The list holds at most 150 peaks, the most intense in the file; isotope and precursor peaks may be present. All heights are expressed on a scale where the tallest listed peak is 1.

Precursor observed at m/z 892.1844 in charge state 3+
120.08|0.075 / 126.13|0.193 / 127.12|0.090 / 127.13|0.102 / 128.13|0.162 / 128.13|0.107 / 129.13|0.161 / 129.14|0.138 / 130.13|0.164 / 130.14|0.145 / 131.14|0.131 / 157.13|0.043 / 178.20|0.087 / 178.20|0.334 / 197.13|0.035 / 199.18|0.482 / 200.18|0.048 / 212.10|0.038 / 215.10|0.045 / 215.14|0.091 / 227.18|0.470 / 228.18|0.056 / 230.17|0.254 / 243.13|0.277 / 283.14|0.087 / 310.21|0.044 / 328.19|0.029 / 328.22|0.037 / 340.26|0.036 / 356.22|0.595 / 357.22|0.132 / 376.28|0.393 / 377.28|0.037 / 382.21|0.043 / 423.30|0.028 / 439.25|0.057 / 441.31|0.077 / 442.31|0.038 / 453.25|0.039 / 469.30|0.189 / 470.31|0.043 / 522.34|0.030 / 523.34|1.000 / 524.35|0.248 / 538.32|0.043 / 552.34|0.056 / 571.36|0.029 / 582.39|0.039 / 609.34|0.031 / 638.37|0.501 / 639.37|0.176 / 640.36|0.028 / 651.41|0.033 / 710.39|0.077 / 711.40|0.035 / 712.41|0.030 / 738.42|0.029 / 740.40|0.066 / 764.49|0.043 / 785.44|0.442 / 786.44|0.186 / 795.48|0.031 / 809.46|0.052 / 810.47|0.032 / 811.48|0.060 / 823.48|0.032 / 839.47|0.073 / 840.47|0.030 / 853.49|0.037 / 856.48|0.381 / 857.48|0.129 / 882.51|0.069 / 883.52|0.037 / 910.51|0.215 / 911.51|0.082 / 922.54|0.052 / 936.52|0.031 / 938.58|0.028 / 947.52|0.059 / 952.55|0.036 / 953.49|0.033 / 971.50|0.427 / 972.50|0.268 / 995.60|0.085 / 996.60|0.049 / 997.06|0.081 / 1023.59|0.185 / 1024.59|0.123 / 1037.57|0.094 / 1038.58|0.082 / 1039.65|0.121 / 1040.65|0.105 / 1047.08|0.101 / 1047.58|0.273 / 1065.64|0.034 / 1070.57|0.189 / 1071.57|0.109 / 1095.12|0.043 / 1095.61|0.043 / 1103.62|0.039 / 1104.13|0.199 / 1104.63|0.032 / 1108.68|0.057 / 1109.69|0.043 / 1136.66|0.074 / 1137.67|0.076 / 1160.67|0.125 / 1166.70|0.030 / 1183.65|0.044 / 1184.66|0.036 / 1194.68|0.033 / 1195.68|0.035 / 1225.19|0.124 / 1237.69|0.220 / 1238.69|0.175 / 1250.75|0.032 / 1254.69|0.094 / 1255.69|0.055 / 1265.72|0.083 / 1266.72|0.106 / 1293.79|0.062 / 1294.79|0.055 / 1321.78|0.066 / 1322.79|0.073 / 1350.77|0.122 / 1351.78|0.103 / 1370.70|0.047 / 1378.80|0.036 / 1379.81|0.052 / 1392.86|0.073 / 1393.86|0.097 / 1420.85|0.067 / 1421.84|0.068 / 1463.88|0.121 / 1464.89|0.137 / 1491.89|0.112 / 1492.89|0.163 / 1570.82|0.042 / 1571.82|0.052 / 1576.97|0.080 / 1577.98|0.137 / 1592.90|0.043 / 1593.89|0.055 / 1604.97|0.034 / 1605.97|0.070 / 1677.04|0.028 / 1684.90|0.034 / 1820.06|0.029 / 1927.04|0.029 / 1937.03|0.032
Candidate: ILELLTVTRPNAVALVDAFDFK[+229.1629], near certain, 99%
Elemental formula: C122[13C]4H205N28[15N]O34 | Mass error: +0.2 ppm | Explained intensity: 67% | Bonds covered: 16 of 21
Ion assignments:
  376.28 y1
  523.34 y2
  638.37 y3
  785.44 y4
  856.48 y5
  971.50 y6
  1070.57 y7
  1183.65 y8
  1254.69 y9
  1047.08 y17(2+)
  1103.62 y18(2+)
  227.18 b2
  356.22 b3
  469.30 b4
  582.39 b5
  1039.65 b9
  1250.75 b11
  1321.78 b12
  1420.85 b13
  1491.89 b14
  1604.97 b15
  953.49 y6-H2O
  1095.12 y18-NH3(2+)
  764.49 b7-H2O
  199.18 a2
  328.22 a3
  441.31 a4
  1293.79 a12
  1392.86 a13
  1576.97 a15
  197.13 int. LT-H2O
  212.10 int. PN
  215.10 int. VD
  215.14 int. LT
  243.13 int. LE
  283.14 int. PNA
  328.19 int. LVD
  357.22 int. VTR
  382.21 int. PNAV
  453.25 int. PNAVA
  120.08 imm(F)
  230.17 tag ion
  126.13 reporter ion
  127.12 reporter ion
  127.13 reporter ion
  128.13 reporter ion
  128.13 reporter ion
  129.13 reporter ion
  129.14 reporter ion
  130.13 reporter ion
  130.14 reporter ion
  131.14 reporter ion
  200.18 a2 iso1
  228.18 b2 iso1
  377.28 y1 iso1
  442.31 a4 iso1
  470.31 b4 iso1
  524.35 y2 iso1
  639.37 y3 iso1
  786.44 y4 iso1
  857.48 y5 iso1
  972.50 y6 iso1
  1040.65 b9 iso1
  1071.57 y7 iso1
  1095.61 y18-NH3(2+) iso1
  1184.66 y8 iso1
  1255.69 y9 iso1
  1294.79 a12 iso1
  1322.79 b12 iso1
  1393.86 a13 iso1
  1421.84 b13 iso1
  1492.89 b14 iso1
  1577.98 a15 iso1

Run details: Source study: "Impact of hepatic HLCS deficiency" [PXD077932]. Taxonomy: Mus musculus. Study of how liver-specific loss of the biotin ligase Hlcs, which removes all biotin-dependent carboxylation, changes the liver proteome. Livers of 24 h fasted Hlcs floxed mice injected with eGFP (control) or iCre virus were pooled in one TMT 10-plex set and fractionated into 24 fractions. The sample: run type: fraction series; material: liver; genotype: Hlcs floxed; time: 24 h fasted; tmt mix: eGFP-injected control and iCre-injected Hlcs liver knockout; fraction: 12. Protease for the digest: trypsin. The fragmentation method was HCD, and the measurements were made on Orbitrap Fusion Lumos.